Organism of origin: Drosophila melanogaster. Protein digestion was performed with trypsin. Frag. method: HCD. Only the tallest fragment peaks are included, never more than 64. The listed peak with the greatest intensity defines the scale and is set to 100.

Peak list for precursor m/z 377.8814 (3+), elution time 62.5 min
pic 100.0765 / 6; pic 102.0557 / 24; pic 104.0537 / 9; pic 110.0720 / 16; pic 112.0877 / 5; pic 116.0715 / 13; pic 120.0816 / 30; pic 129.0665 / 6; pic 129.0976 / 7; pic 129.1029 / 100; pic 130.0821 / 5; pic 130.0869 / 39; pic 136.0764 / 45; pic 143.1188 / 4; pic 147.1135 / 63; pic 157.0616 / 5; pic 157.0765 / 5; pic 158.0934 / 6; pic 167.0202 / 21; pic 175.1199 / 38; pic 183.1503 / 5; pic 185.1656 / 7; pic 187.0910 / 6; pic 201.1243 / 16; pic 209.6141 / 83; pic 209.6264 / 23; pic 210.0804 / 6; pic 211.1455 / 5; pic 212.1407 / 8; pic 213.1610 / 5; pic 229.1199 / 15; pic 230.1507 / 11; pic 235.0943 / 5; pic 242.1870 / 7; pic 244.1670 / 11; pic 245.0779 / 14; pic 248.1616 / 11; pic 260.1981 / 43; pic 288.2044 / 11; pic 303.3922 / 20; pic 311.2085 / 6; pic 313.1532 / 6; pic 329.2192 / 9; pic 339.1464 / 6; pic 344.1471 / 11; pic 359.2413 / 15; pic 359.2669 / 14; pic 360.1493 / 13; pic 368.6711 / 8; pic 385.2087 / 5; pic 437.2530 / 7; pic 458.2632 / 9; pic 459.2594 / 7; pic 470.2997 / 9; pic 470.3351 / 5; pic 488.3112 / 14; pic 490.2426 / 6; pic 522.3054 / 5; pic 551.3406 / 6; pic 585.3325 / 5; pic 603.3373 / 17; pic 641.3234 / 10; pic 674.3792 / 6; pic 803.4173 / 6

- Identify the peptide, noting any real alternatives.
  - TKVEADEVLK 99%

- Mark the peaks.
  102.0557 is imm. E | 129.1029 is y1-18 | 130.0869 is y1-17 | 147.1135 is y1 | 212.1407 is b2-18 | 230.1507 is b2 | 242.1870 is y2-18 | 260.1981 is y2 | 311.2085 is b3-18 | 329.2192 is b3 | 344.1471 is internal DEV | 359.2669 is y3 | 458.2632 is b4 | 470.2997 is y4-18 | 488.3112 is y4 | 585.3325 is y5-18 | 603.3373 is y5 | 674.3792 is y6 | 803.4173 is y7

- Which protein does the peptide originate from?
  FI20020p1 (Nt5c, A1Z7V9), residues 193 to 202 (other genes whose proteins hold it: 1).

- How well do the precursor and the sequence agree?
  Theoretical m/z 377.8800; mass error +3.6 ppm.

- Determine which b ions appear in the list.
  b2, b3 and b4.